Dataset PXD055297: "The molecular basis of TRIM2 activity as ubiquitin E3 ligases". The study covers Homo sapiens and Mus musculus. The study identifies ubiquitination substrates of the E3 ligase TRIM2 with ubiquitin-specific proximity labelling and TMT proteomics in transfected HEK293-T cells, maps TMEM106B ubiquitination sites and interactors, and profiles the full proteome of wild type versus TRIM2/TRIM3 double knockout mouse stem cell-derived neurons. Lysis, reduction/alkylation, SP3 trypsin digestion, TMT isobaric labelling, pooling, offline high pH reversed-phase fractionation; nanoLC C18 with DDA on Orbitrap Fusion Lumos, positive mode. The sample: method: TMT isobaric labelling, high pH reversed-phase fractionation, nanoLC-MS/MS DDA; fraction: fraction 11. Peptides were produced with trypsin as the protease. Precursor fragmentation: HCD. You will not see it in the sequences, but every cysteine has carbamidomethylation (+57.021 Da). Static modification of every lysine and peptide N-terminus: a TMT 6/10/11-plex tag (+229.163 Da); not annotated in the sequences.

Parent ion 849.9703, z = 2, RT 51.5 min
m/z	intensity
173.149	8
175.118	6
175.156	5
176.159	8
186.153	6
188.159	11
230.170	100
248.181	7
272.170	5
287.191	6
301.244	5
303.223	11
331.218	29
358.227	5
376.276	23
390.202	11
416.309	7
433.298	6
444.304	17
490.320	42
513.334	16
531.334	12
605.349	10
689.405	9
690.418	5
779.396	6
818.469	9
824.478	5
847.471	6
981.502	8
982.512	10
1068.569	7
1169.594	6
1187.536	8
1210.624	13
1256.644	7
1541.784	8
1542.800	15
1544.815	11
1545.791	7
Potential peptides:
1) TLSTGYEIDGGK: 0.99
PTMs: only the fixed ones
Chemical formula: C69[13C]8H125N15[15N]2O25
Theoretical neutral mass: 1697.9242 Da
Precursor mass error: +1.1 ppm
Intensity explained: 56%
Bond coverage: 10 of 11
Precursor neutral mass: 1697.926 Da
Marked peaks:
230.170 → cleaved tag
303.223 → a1
331.218 → b1
376.276 → y1
416.309 → a2
433.298 → y2
444.304 → b2
490.320 → y3
531.334 → b3
605.349 → y4
689.405 → b5
847.471 → y6
981.502 → b7